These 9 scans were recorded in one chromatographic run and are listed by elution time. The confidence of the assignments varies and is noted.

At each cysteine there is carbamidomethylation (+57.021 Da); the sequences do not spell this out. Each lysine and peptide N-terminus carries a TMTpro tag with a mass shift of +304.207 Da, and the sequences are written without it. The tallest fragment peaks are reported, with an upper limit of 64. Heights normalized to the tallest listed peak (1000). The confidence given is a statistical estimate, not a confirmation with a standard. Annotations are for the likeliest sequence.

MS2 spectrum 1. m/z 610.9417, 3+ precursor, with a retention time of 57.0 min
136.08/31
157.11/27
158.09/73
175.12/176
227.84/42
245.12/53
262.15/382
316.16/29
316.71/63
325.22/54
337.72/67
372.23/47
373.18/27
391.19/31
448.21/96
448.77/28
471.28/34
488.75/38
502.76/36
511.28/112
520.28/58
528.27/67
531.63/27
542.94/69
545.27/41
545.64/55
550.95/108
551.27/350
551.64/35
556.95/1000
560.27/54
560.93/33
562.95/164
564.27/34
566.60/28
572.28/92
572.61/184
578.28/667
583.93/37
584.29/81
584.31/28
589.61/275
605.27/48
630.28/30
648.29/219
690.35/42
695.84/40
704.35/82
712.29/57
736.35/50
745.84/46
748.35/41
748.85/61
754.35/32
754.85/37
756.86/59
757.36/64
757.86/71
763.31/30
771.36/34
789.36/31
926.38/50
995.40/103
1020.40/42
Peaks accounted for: 175.12: y1 | 262.15: y2 | 391.19: y3 | 712.29: y6 | 337.72: b3++ | 560.27: b6++ | 157.11: y1-H2O | 158.09: y1-NH3 | 245.12: y2-NH3 | 373.18: y3-H2O | 648.29: y6-CH4SO | 926.38: y8-CH4SO | 372.23: b4-H3PO4++ | 511.28: b6-H3PO4++ | 736.35: b10-H3PO4++ | 578.28: precursor-H3PO4+++ | 589.61: precursor-CH4SO+++ | 605.27: precursor-NH3+++ | 136.08: imm(Y)
Candidate: RGRS[Phospho]YDSSM[Oxidation]ESR
Confidence in the match: secure
Also possible: none close
PTMs: phosphorylation on S4 and oxidation on M9
Organism: Homo sapiens
Measured neutral mass: 1829.803 Da

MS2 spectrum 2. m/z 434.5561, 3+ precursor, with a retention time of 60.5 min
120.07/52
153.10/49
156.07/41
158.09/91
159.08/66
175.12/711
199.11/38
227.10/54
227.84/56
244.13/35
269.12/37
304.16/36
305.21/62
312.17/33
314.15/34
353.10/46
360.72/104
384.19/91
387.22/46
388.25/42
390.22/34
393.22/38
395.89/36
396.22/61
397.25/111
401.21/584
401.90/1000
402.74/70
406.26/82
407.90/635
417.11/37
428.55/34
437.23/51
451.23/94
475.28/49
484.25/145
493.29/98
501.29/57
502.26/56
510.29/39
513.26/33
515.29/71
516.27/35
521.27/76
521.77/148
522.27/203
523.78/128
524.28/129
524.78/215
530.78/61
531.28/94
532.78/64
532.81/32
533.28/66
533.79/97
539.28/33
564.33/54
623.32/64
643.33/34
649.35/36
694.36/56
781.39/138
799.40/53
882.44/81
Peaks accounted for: 175.12: y1 | 304.16: y2 | 401.21: y3 | 406.26: b1 | 493.29: b2 | 564.33: b3 | 360.72: b4++ | 451.23: b5++ | 158.09: y1-NH3 | 384.19: y3-NH3 | 484.25: y4-H3PO4 | 475.28: b2-H2O | 515.29: b7-H3PO4++ | 401.90: precursor-H3PO4+++ | 428.55: precursor-H2O+++ | 159.08: internal SA | 199.11: internal PE-CO | 227.10: internal PE | 305.21: tag ion
Candidate: TSART[Phospho]PER
Confidence in the match: secure
Also possible: none close
PTMs: phosphorylation on T5
Organism: Homo sapiens
Measured neutral mass: 1300.646 Da

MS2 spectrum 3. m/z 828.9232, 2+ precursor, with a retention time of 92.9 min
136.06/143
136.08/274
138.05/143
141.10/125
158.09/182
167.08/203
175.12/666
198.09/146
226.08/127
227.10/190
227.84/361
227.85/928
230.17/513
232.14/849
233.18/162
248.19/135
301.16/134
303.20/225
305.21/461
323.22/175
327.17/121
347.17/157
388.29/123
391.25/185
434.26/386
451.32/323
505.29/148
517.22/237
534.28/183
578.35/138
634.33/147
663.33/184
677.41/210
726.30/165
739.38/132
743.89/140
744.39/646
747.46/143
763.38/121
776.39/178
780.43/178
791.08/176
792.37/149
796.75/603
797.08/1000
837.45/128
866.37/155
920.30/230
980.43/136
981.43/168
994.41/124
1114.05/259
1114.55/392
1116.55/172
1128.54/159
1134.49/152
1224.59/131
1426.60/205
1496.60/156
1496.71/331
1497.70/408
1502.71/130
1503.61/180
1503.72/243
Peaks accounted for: 451.32: y1 | 677.41: y3 | 837.45: y4 | 434.26: b1 | 505.29: b2 | 634.33: b3 | 763.38: b4 | 980.43: b6 | 305.21: tag ion | 981.43: b6 iso1
Candidate: EAEEGCPEK
Confidence in the match: probable
Also possible: none close
PTMs: only the fixed ones
Organism: Homo sapiens
Measured neutral mass: 1655.832 Da

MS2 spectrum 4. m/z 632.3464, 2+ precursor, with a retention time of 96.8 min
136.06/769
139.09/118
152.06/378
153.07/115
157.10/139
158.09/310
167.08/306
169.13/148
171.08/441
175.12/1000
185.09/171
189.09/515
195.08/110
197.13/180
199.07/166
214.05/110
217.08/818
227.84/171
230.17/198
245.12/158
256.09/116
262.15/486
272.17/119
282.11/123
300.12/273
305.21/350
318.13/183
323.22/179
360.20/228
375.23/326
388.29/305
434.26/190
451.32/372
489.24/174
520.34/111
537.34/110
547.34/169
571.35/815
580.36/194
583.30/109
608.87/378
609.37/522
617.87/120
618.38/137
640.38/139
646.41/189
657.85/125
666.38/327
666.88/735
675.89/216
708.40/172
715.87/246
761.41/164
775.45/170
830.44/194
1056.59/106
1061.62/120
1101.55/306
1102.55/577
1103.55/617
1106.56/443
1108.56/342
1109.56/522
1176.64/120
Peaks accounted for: 175.12: y1 | 360.20: y3 | 489.24: y4 | 245.12: y4++ | 830.44: y7 | 434.26: b1 | 547.34: b2 | 646.41: b3 | 775.45: b4 | 158.09: y1-NH3 | 305.21: tag ion
Candidate: ELVEEQGR
Confidence in the match: secure
Also possible: none close
PTMs: only the fixed ones
Organism: Homo sapiens
Measured neutral mass: 1262.678 Da

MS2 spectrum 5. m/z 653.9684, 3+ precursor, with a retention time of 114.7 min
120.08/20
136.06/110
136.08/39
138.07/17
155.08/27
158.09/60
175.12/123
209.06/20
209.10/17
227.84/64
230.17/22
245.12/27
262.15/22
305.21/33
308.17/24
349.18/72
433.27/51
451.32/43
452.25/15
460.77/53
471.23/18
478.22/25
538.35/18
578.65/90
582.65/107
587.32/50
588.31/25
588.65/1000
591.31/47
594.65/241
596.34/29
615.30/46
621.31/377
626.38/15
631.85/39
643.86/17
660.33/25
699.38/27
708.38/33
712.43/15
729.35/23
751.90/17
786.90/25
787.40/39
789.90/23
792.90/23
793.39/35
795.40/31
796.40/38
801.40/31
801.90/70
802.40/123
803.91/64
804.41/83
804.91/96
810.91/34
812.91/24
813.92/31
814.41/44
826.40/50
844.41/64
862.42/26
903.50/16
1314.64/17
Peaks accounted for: 175.12: y1 | 262.15: y2 | 349.18: y3 | 478.22: y4 | 591.31: y5 | 433.27: b1 | 596.34: b2 | 158.09: y1-NH3 | 245.12: y2-NH3 | 660.33: y6-H3PO4 | 844.41: y8-H3PO4 | 460.77: b5-H3PO4++ | 621.31: precursor-H3PO4+++ | 136.08: imm(Y) | 305.21: tag ion
Candidate: QYVS[Phospho]RPSS[Phospho]LESSR
Confidence in the match: favoured
Also possible: QYVS[Phospho]RPS[Phospho]SLESSR [outside chance]
Same sequence; the site is what is uncertain.
Organism: Homo sapiens
Measured neutral mass: 1958.883 Da

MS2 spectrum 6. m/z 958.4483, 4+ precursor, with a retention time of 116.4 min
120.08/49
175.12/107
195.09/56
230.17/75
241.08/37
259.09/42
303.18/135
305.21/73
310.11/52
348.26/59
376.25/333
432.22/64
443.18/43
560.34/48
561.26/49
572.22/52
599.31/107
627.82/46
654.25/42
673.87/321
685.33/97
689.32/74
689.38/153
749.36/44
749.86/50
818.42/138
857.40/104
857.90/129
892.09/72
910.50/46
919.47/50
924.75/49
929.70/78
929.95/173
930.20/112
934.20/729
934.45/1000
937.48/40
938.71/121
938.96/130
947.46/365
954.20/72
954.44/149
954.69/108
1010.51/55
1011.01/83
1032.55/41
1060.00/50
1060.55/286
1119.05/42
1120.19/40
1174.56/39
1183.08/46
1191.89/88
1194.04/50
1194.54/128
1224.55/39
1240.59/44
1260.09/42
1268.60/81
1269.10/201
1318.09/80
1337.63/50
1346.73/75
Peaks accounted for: 175.12: y1 | 303.18: y2 | 432.22: y3 | 561.26: y4 | 689.32: y5 | 1346.73: y8 | 673.87: y8++ | 376.25: b1 | 560.34: b3 | 689.38: b4 | 818.42: b5 | 947.46: b6 | 1060.55: b7 | 599.31: b8++ | 627.82: b9++ | 685.33: b10++ | 749.36: b11++ | 857.40: b13++ | 1010.51: y15-H3PO4++ | 1268.60: y20-H3PO4++ | 1194.04: b20-H3PO4++ | 348.26: a1 | 919.47: a6 | 1032.55: a7 | 954.20: precursor-NH3++++ | 310.11: internal HGD | 443.18: internal PSEE | 572.22: internal PSEEE | 120.08: imm(F) | 305.21: tag ion | 749.86: b11++ iso1 | 857.90: b13++ iso1 | 954.44: precursor-NH3++++ iso1 | 954.69: precursor-NH3++++ iso2 | 1011.01: y15-H3PO4++ iso1 | 1194.54: b20-H3PO4++ iso1 | 1269.10: y20-H3PO4++ iso1
Candidate: APSEEELHGDQTDFGQGSQS[Phospho]PQKQEEQR
Confidence in the match: favoured
Also possible: APSEEELHGDQTDFGQGS[Phospho]QSPQKQEEQR [outside chance]
Same sequence; the site is what is uncertain.
Organism: Homo sapiens
Measured neutral mass: 3829.764 Da

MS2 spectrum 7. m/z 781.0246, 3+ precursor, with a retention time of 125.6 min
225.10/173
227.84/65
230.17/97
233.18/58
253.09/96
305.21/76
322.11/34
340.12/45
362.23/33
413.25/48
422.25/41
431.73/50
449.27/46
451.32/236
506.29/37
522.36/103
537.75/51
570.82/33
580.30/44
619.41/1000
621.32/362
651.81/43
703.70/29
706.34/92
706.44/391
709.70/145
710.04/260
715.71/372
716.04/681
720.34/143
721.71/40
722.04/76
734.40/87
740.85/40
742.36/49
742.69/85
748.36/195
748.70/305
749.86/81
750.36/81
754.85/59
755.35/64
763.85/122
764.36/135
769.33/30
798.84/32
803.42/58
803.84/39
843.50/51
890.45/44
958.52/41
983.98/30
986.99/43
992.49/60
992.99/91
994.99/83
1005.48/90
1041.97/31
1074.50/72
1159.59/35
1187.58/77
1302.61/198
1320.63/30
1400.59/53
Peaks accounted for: 451.32: y1 | 522.36: y2 | 619.41: y3 | 706.44: y4 | 843.50: y5 | 422.25: y5++ | 958.52: y6 | 362.23: b1 | 449.27: b2 | 506.29: b3 | 621.32: b4 | 734.40: b5 | 413.25: y5-H2O++ | 570.82: y8-H3PO4++ | 755.35: y11-H3PO4++ | 803.42: b6-H3PO4 | 890.45: b7-H3PO4 | 1005.48: b8-H3PO4 | 1400.59: b11-H3PO4 | 769.33: b12-H3PO4++ | 748.36: precursor-H3PO4+++ | 225.10: internal HS | 253.09: internal DH | 322.11: internal DHS-H2O | 340.12: internal DHS | 305.21: tag ion | 748.70: precursor-H3PO4+++ iso1
Candidate: GSGDIS[Phospho]SDS[Phospho]IDHSPAK
Confidence in the match: favoured
Also possible: GSGDISS[Phospho]DS[Phospho]IDHSPAK [outside chance]
Same sequence; the site is what is uncertain.
Organism: Homo sapiens
Measured neutral mass: 2340.052 Da

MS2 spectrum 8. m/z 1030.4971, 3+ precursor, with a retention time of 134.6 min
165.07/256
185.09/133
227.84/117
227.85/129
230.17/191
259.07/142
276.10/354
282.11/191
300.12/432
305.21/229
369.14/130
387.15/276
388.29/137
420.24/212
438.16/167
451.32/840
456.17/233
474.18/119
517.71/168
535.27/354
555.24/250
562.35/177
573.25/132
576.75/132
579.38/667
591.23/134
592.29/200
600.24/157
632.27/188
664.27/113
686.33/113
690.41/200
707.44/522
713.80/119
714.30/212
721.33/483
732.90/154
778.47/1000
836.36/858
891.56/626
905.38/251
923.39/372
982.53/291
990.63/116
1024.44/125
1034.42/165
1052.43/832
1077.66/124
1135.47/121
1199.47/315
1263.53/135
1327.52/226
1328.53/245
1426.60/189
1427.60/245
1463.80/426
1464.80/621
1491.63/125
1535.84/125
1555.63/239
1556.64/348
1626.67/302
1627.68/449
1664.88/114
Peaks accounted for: 451.32: y1 | 579.38: y2 | 707.44: y3 | 778.47: y4 | 891.56: y5 | 990.63: y6 | 1077.66: y7 | 1463.80: y11 | 420.24: b1 | 535.27: b2 | 592.29: b3 | 721.33: b4 | 836.36: b5 | 923.39: b6 | 1052.43: b7 | 1199.47: b8 | 1327.52: b9 | 1426.60: b10 | 1555.63: b11 | 1626.67: b12 | 562.35: y2-NH3 | 690.41: y3-NH3 | 905.38: b6-H2O | 1034.42: b7-H2O | 1135.47: b8-CH4SO | 1263.53: b9-CH4SO | 1491.63: b11-CH4SO | 1024.44: a7 | 185.09: internal PS | 276.10: internal M[Oxidation]Q | 282.11: internal PSD-H2O | 300.12: internal PSD | 387.15: internal PSDS | 474.18: internal PSDSS | 573.25: internal PSDSSV | 305.21: tag ion | 1328.53: b9 iso1 | 1427.60: b10 iso1 | 1464.80: y11 iso1 | 1556.64: b11 iso1 | 1627.68: b12 iso1
Candidate: DDGEDSEM[Oxidation]QVEAPSDSSVIAQQK
Confidence in the match: secure
Also possible: none close
PTMs: oxidation on M8
Organism: Homo sapiens
Measured neutral mass: 3088.469 Da

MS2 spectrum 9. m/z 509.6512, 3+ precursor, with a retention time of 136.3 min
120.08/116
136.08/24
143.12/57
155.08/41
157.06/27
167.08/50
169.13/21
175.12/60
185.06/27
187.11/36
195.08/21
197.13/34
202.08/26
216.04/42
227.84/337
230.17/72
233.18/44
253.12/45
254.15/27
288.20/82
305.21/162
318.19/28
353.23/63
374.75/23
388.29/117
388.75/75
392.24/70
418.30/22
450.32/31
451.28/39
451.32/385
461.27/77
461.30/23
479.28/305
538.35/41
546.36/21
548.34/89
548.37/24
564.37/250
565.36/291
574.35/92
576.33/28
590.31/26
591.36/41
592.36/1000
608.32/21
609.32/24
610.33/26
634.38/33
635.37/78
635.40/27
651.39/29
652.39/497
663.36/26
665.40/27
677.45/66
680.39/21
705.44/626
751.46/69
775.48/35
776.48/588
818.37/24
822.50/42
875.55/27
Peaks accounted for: 451.32: y1 | 565.36: y2 | 652.39: y3 | 751.46: y4 | 822.50: y5 | 392.24: b1 | 479.28: b2 | 592.36: b3 | 705.44: b4 | 776.48: b5 | 875.55: b6 | 548.34: y2-NH3 | 634.38: y3-H2O | 635.37: y3-NH3 | 318.19: y3-NH3++ | 461.27: b2-H2O | 574.35: b3-H2O | 451.28: a2 | 564.37: a3 | 677.45: a4 | 187.11: internal VS | 202.08: internal SN | 305.21: tag ion
Candidate: SSLLAVSNK
Confidence in the match: secure
Also possible: none close
PTMs: only the fixed ones
Organism: Homo sapiens
Measured neutral mass: 1525.932 Da

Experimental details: Taxonomy: Homo sapiens. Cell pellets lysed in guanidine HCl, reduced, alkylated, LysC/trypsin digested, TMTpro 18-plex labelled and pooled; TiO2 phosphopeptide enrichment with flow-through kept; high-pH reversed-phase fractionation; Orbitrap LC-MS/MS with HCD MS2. Sample details: method: TMTpro 18-plex, Orbitrap HCD MS2. Digestion protease: trypsin. Fragmentation used: HCD.